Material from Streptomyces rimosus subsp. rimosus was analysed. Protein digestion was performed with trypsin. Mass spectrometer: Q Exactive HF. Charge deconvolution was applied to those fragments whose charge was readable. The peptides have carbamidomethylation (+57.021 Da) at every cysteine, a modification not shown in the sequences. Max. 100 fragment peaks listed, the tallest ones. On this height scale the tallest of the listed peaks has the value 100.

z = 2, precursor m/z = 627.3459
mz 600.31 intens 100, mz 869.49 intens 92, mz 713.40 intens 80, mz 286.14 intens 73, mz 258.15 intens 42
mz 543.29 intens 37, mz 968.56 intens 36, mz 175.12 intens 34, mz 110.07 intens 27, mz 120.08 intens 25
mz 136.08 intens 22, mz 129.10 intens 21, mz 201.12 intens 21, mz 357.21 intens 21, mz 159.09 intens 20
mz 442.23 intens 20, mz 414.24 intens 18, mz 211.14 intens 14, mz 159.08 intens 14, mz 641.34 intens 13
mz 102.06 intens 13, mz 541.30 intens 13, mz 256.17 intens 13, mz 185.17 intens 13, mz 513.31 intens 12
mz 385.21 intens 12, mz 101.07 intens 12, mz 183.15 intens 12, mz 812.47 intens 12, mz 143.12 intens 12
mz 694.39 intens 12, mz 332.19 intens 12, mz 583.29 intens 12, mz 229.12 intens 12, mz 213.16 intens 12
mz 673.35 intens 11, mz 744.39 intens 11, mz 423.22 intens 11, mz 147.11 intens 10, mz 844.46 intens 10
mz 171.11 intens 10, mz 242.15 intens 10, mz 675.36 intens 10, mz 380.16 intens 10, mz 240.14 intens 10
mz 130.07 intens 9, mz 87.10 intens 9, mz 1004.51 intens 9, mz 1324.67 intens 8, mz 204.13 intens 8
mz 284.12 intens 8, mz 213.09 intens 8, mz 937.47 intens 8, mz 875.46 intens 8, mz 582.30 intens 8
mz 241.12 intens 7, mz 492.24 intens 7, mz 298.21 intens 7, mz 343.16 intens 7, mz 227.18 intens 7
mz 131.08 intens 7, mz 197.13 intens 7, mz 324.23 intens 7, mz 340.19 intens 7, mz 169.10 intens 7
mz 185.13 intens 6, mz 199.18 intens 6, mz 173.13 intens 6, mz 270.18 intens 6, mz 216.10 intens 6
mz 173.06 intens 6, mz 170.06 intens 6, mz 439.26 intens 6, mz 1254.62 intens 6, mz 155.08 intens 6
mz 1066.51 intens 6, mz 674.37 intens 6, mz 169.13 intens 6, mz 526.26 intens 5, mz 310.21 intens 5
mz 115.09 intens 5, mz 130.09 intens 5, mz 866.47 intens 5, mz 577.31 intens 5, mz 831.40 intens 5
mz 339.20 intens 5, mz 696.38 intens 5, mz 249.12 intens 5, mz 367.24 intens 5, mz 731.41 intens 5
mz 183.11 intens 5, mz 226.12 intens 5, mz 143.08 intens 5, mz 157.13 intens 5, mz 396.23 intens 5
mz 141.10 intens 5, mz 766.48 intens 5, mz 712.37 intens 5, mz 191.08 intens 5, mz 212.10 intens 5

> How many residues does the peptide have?
14 residues long.

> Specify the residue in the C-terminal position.
Lysine [K].

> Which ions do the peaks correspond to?
129.10,y1-H2O+
130.09,y1-NH3+
143.12,int(GI-CO)
147.11,y1+
155.08,int(GP)
171.11,int(GI)
173.06,b2+
185.17,int(IV-CO)
204.13,y2+
212.10,int(PN)
213.16,int(IV)
256.17,int(VGV)
258.15,a3+
270.18,int(GIV)
286.14,b3+
332.19,y4+
357.21,a4+
385.21,b4+
414.24,a5+
442.23,b5+
513.31,a6+
526.26,y6-NH3+
541.30,b6+
543.29,y6+
583.29,y7-NH3+
600.31,y7+
713.40,y8+
812.47,y9+
869.49,y10+
968.56,y11+

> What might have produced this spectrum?
N(+0.98)GIVGVIGPNGAGK
Est. probability: 98%

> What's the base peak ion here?
It is y7+ at m/z 600.31: the last 7 residues (GPNGAGK), charge 1+.

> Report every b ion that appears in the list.
b2, b3, b4, b5 and b6.

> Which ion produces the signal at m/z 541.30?
The identity of the m/z 541.30 peak is b6+: the first 6 residues (NGIVGV), charge 1+.

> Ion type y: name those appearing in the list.
y1, y2, y4, y6, y7, y8, y9, y10 and y11.